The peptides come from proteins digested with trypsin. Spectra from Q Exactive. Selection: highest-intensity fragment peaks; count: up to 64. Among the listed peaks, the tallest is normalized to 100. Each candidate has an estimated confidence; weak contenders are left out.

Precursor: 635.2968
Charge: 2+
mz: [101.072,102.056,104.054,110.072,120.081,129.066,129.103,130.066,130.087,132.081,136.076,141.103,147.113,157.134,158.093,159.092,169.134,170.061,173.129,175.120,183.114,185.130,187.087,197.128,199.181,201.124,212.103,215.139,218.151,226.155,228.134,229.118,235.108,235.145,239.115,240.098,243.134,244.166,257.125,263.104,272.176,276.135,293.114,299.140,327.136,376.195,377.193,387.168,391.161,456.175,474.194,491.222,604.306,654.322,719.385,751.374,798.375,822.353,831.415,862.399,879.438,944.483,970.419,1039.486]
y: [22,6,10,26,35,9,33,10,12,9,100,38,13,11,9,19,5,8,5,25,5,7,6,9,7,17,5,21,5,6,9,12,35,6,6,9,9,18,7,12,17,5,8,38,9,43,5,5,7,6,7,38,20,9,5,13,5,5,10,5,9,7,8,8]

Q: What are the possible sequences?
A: DFQQFIN(deam)GSGR (confidence 0.99)

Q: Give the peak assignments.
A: 376.195: y4, 491.222: y5, 120.081: immonium F, 235.108: a2, 175.120: y1, 101.072: immonium Q, 604.306: y6, 751.374: y7, 263.104: b2, 158.093: y1-NH3, 879.438: y8, 391.161: b3, 474.194: y5-NH3, 862.399: y8-NH3

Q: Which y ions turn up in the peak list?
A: y1, y4, y5, y6, y7 and y8.